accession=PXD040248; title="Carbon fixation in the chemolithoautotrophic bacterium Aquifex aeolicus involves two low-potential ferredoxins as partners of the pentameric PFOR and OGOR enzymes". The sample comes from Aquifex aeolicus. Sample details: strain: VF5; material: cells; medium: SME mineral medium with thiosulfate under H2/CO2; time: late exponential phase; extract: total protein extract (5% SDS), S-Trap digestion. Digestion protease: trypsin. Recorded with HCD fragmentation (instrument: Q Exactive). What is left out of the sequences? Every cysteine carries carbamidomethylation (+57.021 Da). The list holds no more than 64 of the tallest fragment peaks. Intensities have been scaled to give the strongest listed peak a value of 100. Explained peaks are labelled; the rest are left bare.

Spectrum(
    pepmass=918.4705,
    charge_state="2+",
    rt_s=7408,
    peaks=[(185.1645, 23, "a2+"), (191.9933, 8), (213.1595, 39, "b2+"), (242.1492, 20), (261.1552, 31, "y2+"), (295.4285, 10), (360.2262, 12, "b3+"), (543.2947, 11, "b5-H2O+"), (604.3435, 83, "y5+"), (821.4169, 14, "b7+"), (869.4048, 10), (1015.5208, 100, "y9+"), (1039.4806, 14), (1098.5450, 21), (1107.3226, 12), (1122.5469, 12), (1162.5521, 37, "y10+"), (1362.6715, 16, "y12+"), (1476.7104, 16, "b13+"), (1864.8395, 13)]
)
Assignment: VLFNSIM(+15.99)PEGQPFVNK (99%)
PTMs: oxidation on M7 | Chemical formula: C84H130N20O24S | Error: -1.3 ppm | Matched intensity: 76% | Bond coverage: 8 of 15 | Protein: DNA-directed RNA polymerase subunit beta' (rpoC, O67763) | Residues: 695-710 | Species: Aquifex aeolicus